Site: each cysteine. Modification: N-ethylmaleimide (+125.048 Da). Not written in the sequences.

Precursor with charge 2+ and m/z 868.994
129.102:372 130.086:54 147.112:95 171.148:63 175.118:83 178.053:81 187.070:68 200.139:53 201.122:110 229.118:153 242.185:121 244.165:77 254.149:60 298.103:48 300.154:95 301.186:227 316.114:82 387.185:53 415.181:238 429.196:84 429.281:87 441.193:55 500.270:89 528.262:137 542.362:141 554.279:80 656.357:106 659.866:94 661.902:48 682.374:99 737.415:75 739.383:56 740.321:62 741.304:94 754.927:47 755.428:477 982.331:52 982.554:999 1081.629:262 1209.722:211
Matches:
1. VEGEIKVPEVDIKGPK	99%
Modifications: none; Elemental formula: C78H133N19O25; Share of listed intensity explained: 87%; Cleavages seen: 10 of 15; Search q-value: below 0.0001; Measured neutral mass: 1735.973 Da; Order not fixed by the main ion series: V1-E2, G3-E4, P8-D11
Labelled peaks: y1 +K at 147.112, y2 +P at 244.165, y3 +G at 301.186, y4 +K at 429.281, y5 +I at 542.362, y9 at 982.554, y10 +V at 1081.629, y11 +K at 1209.722, y12++ +I at 661.902, y14++ +GE at 754.927, b2 +VE at 229.118, b4 +GE at 415.181, b5 +I at 528.262, b6 +K at 656.357, b7 +V at 755.428, y1-H2O at 129.102, y1-NH3 at 130.086, b7-H2O at 737.415, a2 at 201.122, a4 at 387.185, a5 at 500.270, int EG at 187.070, int IK at 242.185, int EGE-H2O at 298.103, int GEI at 300.154, int EGE at 316.114, int EGEI at 429.196, int PEVD at 441.193, int PEVDI at 554.279, int PEVDIK at 682.374

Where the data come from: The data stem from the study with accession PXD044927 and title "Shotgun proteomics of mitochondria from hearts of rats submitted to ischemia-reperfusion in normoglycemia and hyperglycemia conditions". The sample derives from Rattus norvegicus. Conditions of this sample: material: cardiac mitochondria; treatment: ex vivo ischemia-reperfusion; medium: hyperglycemic Krebs-Henseleit buffer. The peptides result from digestion with trypsin. Data were collected on Q Exactive HF.